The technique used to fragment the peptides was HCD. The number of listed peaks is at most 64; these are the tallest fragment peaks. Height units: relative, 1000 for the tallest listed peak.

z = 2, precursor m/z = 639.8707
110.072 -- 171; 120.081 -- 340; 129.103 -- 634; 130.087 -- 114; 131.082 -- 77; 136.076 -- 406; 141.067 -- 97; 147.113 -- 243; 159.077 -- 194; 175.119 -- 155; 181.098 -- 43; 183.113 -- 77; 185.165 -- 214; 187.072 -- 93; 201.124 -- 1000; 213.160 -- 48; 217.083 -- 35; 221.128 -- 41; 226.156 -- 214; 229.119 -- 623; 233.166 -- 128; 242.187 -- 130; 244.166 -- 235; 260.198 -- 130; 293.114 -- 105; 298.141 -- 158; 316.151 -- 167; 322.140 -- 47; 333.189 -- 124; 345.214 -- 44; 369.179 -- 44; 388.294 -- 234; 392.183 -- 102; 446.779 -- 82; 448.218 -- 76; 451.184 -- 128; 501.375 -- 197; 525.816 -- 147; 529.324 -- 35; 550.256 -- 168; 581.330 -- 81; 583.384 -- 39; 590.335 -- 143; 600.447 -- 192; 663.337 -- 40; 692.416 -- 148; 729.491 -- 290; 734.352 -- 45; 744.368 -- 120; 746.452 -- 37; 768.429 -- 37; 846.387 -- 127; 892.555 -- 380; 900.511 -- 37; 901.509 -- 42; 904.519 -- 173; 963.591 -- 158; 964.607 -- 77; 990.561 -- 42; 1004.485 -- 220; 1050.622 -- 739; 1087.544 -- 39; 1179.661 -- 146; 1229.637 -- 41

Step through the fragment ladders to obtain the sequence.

Precursor m/z 639.8707 at 2+ works out to 1277.727 Da neutral mass.

Beginning at water plus a proton (19.018), read the y ions from the C-terminus:
y1 147.113: +128.095 = K
y2 260.198: +113.085 = L/I
y3 388.294: +128.096 = K
y4 501.375: +113.081 = L/I
y5 600.447: +99.072 = V
y6 729.491: +129.044 = E
y7 892.555: +163.064 = Y
y8 963.591: +71.036 = A
y9 1050.622: +87.031 = S
y10 1179.661: +129.039 = E
Interval from the last y ion to the full peptide (MH+): 99.07 = V

Here is the b series, read from the N-terminus and starting from a proton (1.007):
b2 229.119: +228.112 = a gap that may be D + L/I, or E + V, or M + P (this step gives no order)
b3 316.151: +87.032 = S
b5 550.256: +234.105 = a gap that may be A + Y, or F + S, or H + P (this step gives no order)

VESAYEVIKLK is the matched peptide, and its calculated mass is 1277.723 Da. Caveat: nothing in these steps tells L from I.

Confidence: 99%
Fragment matches: a2 = 201.124, y9 = 1050.622, y1-H2O = 129.103, b2 = 229.119, imm Y = 136.076, y7 = 892.555, y6 = 729.491, y1 = 147.113, y3 = 388.294, int VI-CO = 185.165, y4 = 501.375, int SA = 159.077, y5 = 600.447, b5 = 550.256, b3 = 316.151, y8 = 963.591, b3-H2O = 298.141, y9++ = 525.816, y10 = 1179.661, y10++ = 590.335, y2-H2O = 242.187, y2 = 260.198, int ESAY = 451.184, y1-NH3 = 130.087, int YE = 293.114, int YEV = 392.183, int SA-H2O = 141.067, y7++ = 446.779, y10-H2O++ = 581.330, int SA-CO = 131.082, int VI = 213.160, int SAY = 322.140, b4-H2O = 369.179, int ES = 217.083